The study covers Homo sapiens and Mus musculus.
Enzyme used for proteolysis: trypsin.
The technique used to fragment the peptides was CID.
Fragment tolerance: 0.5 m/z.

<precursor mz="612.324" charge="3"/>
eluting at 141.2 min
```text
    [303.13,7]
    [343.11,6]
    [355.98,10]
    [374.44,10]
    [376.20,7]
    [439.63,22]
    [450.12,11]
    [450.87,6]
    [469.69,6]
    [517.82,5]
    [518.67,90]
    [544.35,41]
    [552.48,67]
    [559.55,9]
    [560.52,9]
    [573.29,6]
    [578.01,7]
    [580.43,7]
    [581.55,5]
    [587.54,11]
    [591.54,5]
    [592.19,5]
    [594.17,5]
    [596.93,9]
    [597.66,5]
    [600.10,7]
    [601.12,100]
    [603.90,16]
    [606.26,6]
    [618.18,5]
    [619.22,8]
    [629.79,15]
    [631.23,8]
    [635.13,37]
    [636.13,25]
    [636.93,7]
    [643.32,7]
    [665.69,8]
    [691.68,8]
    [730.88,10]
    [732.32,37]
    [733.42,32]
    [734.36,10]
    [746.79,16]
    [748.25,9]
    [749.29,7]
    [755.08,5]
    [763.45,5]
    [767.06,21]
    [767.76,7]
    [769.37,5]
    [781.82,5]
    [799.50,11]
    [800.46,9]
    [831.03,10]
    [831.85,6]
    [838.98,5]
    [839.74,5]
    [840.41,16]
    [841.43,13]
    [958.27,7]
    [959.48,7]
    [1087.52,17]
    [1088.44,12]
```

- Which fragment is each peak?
  303.13 = y2 +QR, 450.12 = y3 +M[+15.9949], 635.13 = y5 +GQ, 748.25 = y6 +I, 374.44 = y6++, 439.63 = y7++ +E, 552.48 = y9++ +PE, 746.79 = y12++ +EFL, 343.11 = b1 +[+229.1629]-L, 619.22 = b3 +EF, 732.32 = b4 +L, 1087.52 = b7 +PEE, 544.35 = b7++, 601.12 = b8++ +I, 629.79 = b9++ +G, 767.06 = b11++ +QM[+15.9949], 831.03 = b12++ +Q, 618.18 = y5-NH3, 1088.44 = b7 isotope

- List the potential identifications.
  * [+229.1629]-LEFLPEEIGQM[+15.9949]QR 0.99

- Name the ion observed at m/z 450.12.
  The signal at m/z 450.12 corresponds to y3, namely the last 3 residues (MQR), charge 1+.